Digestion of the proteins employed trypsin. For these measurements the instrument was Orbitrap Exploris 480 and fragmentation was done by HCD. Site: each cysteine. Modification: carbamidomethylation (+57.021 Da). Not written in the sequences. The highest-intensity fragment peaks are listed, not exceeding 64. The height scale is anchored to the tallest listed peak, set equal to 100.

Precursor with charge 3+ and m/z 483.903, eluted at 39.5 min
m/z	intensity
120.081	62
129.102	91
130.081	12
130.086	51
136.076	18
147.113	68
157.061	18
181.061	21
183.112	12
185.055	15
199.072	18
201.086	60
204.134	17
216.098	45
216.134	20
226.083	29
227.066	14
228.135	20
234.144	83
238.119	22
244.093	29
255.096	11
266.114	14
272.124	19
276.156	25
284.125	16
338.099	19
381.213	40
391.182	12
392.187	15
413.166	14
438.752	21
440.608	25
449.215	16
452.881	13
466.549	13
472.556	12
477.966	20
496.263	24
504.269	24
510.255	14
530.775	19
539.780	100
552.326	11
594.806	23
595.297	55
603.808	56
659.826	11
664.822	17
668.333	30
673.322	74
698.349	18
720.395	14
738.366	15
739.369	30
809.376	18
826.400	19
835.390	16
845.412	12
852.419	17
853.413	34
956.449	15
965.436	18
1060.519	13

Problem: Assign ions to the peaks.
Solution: y9 2+ 539.780 | y1-H2O 129.102 | y2 234.144 | y1 147.113 | immonium F 120.081 | y10 2+ 603.808 | y10-NH3 2+ 595.297 | y1-NH3 130.086 | a2 216.098 | y3 381.213 | y11 2+ 668.333 | b2 244.093 | b2-H2O 226.083 | y8 2+ 496.263 | y10-H2O 2+ 594.806 | y7 2+ 438.752 | y2-H2O 216.134 | y9-H2O 2+ 530.775 | y4 510.255 | b2-NH3 227.066 | y6 720.395

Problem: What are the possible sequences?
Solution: NEQSDRPLEFSK
Chance of being right: 99%

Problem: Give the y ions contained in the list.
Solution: y1, y2, y3, y4, y6, y7, y8, y9, y10 and y11.

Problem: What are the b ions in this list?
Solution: b2.

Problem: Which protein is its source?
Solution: Mediator of RNA polymerase II transcription subunit 1 (LOC113498586, A0A7E5W2F2), residues 1449 to 1460.

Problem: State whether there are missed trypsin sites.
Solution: Missed sites: 0.